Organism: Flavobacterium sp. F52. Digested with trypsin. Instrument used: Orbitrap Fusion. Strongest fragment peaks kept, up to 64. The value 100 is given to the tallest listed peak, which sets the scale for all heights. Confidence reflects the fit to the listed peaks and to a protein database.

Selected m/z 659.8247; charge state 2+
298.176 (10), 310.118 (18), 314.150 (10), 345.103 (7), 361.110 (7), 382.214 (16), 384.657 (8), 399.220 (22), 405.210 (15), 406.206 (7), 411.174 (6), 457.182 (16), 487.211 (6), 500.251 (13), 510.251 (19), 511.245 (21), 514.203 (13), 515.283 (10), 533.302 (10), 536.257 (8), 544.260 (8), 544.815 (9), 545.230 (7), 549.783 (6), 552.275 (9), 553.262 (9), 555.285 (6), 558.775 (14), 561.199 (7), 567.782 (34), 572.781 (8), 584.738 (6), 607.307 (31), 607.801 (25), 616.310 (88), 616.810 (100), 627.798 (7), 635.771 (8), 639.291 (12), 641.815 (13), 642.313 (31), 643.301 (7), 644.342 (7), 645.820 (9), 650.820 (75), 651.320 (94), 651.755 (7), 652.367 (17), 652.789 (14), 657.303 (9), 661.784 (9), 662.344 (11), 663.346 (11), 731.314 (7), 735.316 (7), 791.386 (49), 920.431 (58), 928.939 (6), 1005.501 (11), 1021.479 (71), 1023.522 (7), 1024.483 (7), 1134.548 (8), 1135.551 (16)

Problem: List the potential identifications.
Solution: SPLTEEEKNSGK (confidence 0.99)

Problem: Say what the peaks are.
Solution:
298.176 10 b3
310.118 18 n/a
314.150 10 n/a
345.103 7 n/a
361.110 7 n/a
382.214 16 n/a
384.657 8 n/a
399.220 22 b4
405.210 15 y4
406.206 7 n/a
411.174 6 n/a
457.182 16 n/a
487.211 6 n/a
500.251 13 n/a
510.251 19 b5-H2O
511.245 21 y9++
514.203 13 n/a
515.283 10 n/a
533.302 10 y5
536.257 8 n/a
544.260 8 n/a
544.815 9 n/a
545.230 7 n/a
549.783 6 n/a
552.275 9 n/a
553.262 9 n/a
555.285 6 n/a
558.775 14 y10-H2O++
561.199 7 n/a
567.782 34 y10++
572.781 8 n/a
584.738 6 n/a
607.307 31 y11-H2O++
607.801 25 y11-NH3++
616.310 88 y11++
616.810 100 y11++ M+1
627.798 7 n/a
635.771 8 n/a
639.291 12 b6-H2O
641.815 13 n/a
642.313 31 n/a
643.301 7 n/a
644.342 7 y6-H2O
645.820 9 n/a
650.820 75 precursor-H2O++
651.320 94 precursor-NH3++
651.755 7 n/a
652.367 17 n/a
652.789 14 n/a
657.303 9 b6
661.784 9 n/a
662.344 11 y6
663.346 11 n/a
731.314 7 n/a
735.316 7 n/a
791.386 49 y7
920.431 58 y8
928.939 6 n/a
1005.501 11 n/a
1021.479 71 y9
1023.522 7 n/a
1024.483 7 n/a
1134.548 8 y10
1135.551 16 n/a

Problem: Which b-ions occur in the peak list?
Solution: b3, b4 and b6.

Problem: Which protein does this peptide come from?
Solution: Quinol:cytochrome c oxidoreductase monoheme cytochrome subunit (SAMN02927916_0281, A0ABY0L541, Flavobacterium anhuiense), residues 88 to 99 (shared; other genes: 1).

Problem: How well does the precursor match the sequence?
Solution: Theoretical m/z = 659.8279, thus error = -4.8 ppm.

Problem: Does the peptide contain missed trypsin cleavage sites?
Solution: The missed-cleavage count is 1, with no cut after K8.